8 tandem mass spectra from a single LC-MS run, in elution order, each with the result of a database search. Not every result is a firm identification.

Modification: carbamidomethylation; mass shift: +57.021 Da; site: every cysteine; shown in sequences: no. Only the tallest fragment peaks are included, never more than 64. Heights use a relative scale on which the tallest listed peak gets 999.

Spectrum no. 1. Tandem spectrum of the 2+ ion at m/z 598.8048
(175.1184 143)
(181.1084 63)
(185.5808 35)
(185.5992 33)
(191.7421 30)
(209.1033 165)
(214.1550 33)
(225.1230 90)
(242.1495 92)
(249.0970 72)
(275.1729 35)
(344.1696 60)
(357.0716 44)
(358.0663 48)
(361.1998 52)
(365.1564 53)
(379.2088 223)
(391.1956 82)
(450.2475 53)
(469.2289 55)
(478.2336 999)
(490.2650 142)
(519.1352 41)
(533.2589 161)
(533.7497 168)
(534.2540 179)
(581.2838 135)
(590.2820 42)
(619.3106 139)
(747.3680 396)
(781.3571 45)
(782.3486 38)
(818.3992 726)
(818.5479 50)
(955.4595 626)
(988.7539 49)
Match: LQHAQEVSER
Confidence in the match: 0.99
Could also be: none
PTMs: none
Calculated mass: 1195.5945 Da
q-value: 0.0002
Termini: one end was not made by the enzyme
Residues whose order the peaks leave open: L1-Q2, S8-E9
What each peak is: {"175.1184": "y1", "181.1084": "int HA-CO", "209.1033": "int HA", "214.1550": "a2", "225.1230": "b2-NH3", "242.1495": "b2", "361.1998": "b3-H2O", "379.2088": "b3", "391.1956": "y3", "450.2475": "b4", "469.2289": "y8-H2O++", "478.2336": "y8++", "490.2650": "y4", "533.2589": "y9-H2O++", "533.7497": "y9-NH3++", "534.2540": "y9-NH3++ M+1", "590.2820": "prec-NH3++", "619.3106": "y5", "747.3680": "y6", "818.3992": "y7", "955.4595": "y8"}

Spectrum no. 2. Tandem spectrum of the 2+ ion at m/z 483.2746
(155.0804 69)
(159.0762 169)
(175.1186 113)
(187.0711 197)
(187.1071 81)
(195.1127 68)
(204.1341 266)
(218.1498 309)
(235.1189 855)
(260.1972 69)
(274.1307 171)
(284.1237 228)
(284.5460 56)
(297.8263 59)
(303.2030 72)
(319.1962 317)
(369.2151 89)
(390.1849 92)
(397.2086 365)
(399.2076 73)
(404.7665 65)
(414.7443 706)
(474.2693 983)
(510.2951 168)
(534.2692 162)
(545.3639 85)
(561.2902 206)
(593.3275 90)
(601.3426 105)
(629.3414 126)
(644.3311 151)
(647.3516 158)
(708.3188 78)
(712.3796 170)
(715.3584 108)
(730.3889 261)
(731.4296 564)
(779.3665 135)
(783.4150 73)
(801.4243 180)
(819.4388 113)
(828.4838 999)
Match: HPGELITAK
Confidence in the match: 0.99
Could also be: none
PTMs: none
Calculated mass: 964.5342 Da
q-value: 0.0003
Termini: one end was not made by the enzyme
Residues whose order the peaks leave open: G3-E4
What each peak is: {"155.0804": "int PG", "159.0762": "int GE-CO", "187.0711": "int GE", "218.1498": "y2", "235.1189": "b2", "274.1307": "b3-H2O", "284.1237": "int PGE", "319.1962": "y3", "397.2086": "int PGEL", "414.7443": "y8++", "474.2693": "prec-H2O++", "510.2951": "int PGELI", "534.2692": "b5", "545.3639": "y5", "629.3414": "b6-H2O", "647.3516": "b6", "730.3889": "b7-H2O", "731.4296": "y7", "801.4243": "b8-H2O", "819.4388": "b8", "828.4838": "y8"}

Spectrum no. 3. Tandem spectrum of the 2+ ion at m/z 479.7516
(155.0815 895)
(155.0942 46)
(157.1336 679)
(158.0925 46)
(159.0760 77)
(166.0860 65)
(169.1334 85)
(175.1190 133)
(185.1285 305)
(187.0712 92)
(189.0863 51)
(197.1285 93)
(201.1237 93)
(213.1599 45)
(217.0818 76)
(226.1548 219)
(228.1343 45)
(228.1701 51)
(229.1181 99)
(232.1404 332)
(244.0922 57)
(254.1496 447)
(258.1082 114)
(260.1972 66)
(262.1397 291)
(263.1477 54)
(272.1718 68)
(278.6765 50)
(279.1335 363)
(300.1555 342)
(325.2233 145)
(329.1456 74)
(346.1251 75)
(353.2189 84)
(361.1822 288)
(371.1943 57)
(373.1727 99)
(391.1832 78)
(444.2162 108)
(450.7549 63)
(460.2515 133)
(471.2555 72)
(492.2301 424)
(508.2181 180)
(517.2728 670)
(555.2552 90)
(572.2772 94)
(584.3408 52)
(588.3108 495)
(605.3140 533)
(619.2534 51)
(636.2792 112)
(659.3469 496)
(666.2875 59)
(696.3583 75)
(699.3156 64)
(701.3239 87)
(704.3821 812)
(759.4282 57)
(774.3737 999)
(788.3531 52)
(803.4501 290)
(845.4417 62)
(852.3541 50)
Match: ALDAAGVEGR
Confidence in the match: 0.99
Could also be: none
PTMs: none
Calculated mass: 957.4880 Da
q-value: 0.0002
Termini: one end was not made by the enzyme
Residues whose order the peaks leave open: A1-L2
What each peak is: {"157.1336": "a2", "158.0925": "y1-NH3", "175.1190": "y1", "185.1285": "b2", "228.1343": "int AGV", "232.1404": "y2", "258.1082": "int DAA", "300.1555": "b3", "361.1822": "y3", "371.1943": "b4", "460.2515": "y4", "517.2728": "y5", "588.3108": "y6", "659.3469": "y7", "774.3737": "y8"}

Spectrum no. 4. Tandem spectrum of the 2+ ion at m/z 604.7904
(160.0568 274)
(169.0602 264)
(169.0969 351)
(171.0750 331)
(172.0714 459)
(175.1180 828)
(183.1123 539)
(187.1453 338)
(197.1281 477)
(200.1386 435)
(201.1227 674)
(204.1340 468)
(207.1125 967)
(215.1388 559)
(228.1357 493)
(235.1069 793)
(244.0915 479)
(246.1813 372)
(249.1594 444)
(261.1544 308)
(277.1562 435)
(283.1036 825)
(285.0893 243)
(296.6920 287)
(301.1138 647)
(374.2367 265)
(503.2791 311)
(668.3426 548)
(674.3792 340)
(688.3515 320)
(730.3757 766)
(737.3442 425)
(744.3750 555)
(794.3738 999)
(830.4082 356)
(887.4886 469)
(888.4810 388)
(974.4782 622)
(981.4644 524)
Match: EGNLGSM(ox)ELNK via the M+1 peak
Confidence in the match: 0.90
Could also be: none
PTMs: oxidation on M7
Calculated mass: 1206.5551 Da
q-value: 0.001
Residues whose order the peaks leave open: E1-N3, S6-M7, N10-K11
What each peak is: {"169.0602": "b2-H2O", "261.1544": "y2", "283.1036": "b3-H2O", "301.1138": "b3", "374.2367": "y3", "503.2791": "y4", "737.3442": "y6", "794.3738": "y7"}

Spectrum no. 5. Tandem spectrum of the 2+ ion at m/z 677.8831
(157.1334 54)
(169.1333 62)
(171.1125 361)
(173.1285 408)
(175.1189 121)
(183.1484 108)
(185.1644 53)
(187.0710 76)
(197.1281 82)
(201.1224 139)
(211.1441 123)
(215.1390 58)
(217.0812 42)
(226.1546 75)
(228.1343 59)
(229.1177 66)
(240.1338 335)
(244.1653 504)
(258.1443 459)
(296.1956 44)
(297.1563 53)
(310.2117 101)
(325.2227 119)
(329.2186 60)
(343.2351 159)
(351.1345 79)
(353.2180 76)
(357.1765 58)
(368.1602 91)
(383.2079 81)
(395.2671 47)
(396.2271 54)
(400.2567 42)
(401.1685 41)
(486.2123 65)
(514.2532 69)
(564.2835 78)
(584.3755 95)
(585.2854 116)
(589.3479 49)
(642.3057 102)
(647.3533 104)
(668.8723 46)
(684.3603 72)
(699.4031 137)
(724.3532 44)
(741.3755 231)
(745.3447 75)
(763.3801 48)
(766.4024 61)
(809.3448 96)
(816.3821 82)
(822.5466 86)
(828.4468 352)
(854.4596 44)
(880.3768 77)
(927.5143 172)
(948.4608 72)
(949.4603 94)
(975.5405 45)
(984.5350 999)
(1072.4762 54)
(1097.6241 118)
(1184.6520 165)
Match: GISIGVEDLQVPK
Confidence in the match: 0.99
Could also be: none
PTMs: none
Calculated mass: 1353.7504 Da
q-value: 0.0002
Termini: one end was not made by the enzyme
Residues whose order the peaks leave open: G1-I2, L9-Q10, P12-K13
What each peak is: {"169.1333": "int VP-CO", "171.1125": "b2", "173.1285": "int IS-CO", "197.1281": "int VP", "201.1224": "int IS", "226.1546": "y2-H2O", "228.1343": "int QV", "229.1177": "int VE", "240.1338": "b3-H2O", "244.1653": "y2", "258.1443": "b3", "325.2227": "y3-H2O", "343.2351": "y3", "353.2180": "b4-H2O", "357.1765": "int DLQ", "401.1685": "int GVED", "584.3755": "y5", "668.8723": "prec-H2O++", "699.4031": "y6", "828.4468": "y7", "927.5143": "y8", "984.5350": "y9", "1097.6241": "y10", "1184.6520": "y11"}

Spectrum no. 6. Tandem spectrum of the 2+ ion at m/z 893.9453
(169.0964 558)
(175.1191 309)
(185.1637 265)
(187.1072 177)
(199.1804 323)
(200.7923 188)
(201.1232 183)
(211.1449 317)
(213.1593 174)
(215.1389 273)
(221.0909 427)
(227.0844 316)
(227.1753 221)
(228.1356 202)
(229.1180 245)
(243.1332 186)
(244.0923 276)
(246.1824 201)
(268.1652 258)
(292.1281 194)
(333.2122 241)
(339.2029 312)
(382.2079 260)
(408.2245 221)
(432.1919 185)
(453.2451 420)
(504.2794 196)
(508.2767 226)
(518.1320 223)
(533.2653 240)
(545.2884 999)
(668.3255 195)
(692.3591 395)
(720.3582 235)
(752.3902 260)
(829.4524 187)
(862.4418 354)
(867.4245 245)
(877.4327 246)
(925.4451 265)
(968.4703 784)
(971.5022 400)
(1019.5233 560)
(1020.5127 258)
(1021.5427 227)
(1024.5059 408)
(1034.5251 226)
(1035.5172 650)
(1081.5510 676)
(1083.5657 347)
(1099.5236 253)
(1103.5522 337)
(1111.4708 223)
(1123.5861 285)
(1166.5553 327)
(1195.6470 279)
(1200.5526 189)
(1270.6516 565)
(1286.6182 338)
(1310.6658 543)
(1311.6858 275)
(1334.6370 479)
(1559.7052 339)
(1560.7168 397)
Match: APIGNPAM(ox)PMVFPDSVK
Confidence in the match: 0.50
Could also be: APIGNPAMPM(ox)VFPDSVK, 0.45
The fragments leave the site open.
What each peak is (first sequence): {"169.0964": "b2", "246.1824": "y2", "268.1652": "int PIG", "333.2122": "y3", "339.2029": "b4", "382.2079": "int PIGN", "453.2451": "b5", "533.2653": "b6-NH3", "545.2884": "y5", "692.3591": "y6", "1019.5233": "y9", "1166.5553": "y10", "1270.6516": "y12-CH4SO", "1334.6370": "y12"}

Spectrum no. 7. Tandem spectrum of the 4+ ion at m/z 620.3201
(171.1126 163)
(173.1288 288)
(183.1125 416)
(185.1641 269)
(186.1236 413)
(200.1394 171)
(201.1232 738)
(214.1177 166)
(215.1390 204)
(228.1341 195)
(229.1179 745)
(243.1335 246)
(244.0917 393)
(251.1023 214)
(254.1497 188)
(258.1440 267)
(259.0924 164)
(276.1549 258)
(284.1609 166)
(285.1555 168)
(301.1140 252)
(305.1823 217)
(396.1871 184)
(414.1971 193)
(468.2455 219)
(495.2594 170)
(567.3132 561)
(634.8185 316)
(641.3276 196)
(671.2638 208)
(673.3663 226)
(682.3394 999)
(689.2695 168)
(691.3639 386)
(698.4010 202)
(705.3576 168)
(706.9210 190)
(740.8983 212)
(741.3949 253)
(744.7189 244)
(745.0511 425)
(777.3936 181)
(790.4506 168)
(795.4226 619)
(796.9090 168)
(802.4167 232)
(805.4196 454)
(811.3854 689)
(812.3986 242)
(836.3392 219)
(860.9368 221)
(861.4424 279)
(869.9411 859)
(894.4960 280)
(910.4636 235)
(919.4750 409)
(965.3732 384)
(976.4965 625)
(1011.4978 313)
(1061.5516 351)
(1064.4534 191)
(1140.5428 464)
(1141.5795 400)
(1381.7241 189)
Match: LN(deam)QGINVEEVLKETVEDYKEK
Confidence in the match: 0.85
Could also be: LNQ(deam)GINVEEVLKETVEDYKEK, 0.10
The fragments leave the site open.
PTMs: deamidation on N2
Calculated mass: 2477.2537 Da
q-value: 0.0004
Residues whose order the peaks leave open: L1-N2, T14-V15, Y18-K19, E20-K21
What each peak is (first sequence): {"171.1126": "int GI", "186.1236": "int NV-CO", "200.1394": "int IN-CO", "201.1232": "a2", "214.1177": "int NV", "228.1341": "int IN", "229.1179": "b2", "244.0917": "int N(deam)Q", "258.1440": "y2-H2O", "259.0924": "int EE", "276.1549": "y2", "284.1609": "y4++", "285.1555": "int GIN", "301.1140": "int N(deam)QG", "396.1871": "b4-H2O", "414.1971": "b4", "567.3132": "y4", "634.8185": "y10++", "641.3276": "b6", "682.3394": "y5", "691.3639": "y11++", "740.8983": "y12++", "741.3949": "y12++ M+1", "796.9090": "y13-NH3++", "805.4196": "y13++", "811.3854": "y6", "860.9368": "y14-H2O++", "861.4424": "y14-H2O++ M+1", "869.9411": "y14++", "919.4750": "y15++", "976.4965": "y16++", "1011.4978": "y8", "1061.5516": "y18++", "1140.5428": "y9", "1381.7241": "y11"}

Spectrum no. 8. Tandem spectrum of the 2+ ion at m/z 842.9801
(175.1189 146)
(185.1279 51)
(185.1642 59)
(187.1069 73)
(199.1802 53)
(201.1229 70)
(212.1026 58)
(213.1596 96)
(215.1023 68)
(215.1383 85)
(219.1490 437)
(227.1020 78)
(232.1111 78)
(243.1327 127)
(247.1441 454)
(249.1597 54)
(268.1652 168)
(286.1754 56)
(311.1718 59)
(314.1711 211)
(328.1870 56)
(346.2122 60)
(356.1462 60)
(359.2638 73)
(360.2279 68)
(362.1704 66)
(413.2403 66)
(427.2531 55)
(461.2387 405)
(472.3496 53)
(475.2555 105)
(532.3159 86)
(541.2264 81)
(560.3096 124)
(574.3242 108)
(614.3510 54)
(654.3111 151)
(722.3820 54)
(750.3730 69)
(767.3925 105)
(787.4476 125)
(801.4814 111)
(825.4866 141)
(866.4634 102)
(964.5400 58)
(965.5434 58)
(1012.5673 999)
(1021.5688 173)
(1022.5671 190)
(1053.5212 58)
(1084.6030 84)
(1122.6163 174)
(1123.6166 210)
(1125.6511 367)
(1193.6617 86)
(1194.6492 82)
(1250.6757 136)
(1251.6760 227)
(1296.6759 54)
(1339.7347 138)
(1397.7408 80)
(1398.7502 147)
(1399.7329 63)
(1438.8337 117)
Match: FVVDVLPEENAILVK
Confidence in the match: 0.99
Could also be: none
PTMs: none
Calculated mass: 1683.9447 Da
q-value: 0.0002
Termini: one end was not made by the enzyme
Residues whose order the peaks leave open: F1-V2, P7-A11, L13-K15
What each peak is: {"219.1490": "a2", "247.1441": "b2", "314.1711": "int VVD", "328.1870": "int DVL", "346.2122": "b3", "356.1462": "int PEE", "359.2638": "y3", "413.2403": "int VVDV", "427.2531": "int VDVL", "461.2387": "b4", "472.3496": "y4", "532.3159": "a5", "541.2264": "int PEENA", "560.3096": "b5", "654.3111": "int PEENAI", "1012.5673": "y9", "1125.6511": "y10", "1339.7347": "y12"}

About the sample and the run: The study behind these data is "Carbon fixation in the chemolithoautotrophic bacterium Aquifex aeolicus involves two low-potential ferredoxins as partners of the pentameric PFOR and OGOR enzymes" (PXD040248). This one is from Aquifex aeolicus. Experimental condition: strain: VF5; material: cells; medium: SME mineral medium with thiosulfate under H2/CO2; time: late exponential phase; extract: total protein extract (5% SDS), S-Trap digestion. The proteins were cleaved with trypsin. Which instrument and fragmentation? Q Exactive and HCD.